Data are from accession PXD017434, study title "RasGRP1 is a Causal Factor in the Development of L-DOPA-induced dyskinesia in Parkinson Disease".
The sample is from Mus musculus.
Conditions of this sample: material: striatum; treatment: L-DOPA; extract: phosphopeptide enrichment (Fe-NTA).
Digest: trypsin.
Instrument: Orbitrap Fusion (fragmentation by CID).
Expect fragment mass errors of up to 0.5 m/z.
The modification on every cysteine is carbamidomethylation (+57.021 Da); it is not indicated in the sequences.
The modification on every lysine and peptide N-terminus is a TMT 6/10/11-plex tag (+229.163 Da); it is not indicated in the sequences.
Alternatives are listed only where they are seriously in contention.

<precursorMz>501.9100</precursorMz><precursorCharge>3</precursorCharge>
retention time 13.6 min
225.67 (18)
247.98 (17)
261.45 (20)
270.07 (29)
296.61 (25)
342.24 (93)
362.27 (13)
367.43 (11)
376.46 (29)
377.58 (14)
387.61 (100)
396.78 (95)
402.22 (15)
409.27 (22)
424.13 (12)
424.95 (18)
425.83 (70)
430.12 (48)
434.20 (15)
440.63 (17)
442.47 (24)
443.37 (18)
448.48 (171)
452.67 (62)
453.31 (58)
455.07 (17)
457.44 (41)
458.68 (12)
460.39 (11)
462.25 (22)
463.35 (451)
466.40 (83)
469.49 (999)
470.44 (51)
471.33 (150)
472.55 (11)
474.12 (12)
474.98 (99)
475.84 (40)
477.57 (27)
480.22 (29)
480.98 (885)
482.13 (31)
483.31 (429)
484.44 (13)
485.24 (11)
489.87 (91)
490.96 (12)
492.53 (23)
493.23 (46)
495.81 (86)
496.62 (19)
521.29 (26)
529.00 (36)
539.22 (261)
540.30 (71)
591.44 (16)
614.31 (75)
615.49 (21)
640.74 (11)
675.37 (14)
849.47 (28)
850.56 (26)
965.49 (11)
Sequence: HTAPSS[Phospho]PSPGTR (weak)
Measured neutral mass: 1502.708 Da
Peak identities: b3++ 270.07, y7-H3PO4++ 342.24, b6-H3PO4++ 396.78, y4 430.12, p-H3PO4+++ 469.49, y9++ 483.31, p-H2O+++ 495.81, b3-H2O 521.29, b3 539.22, b3 M+1 540.30, y6 614.31, y6 M+1 615.49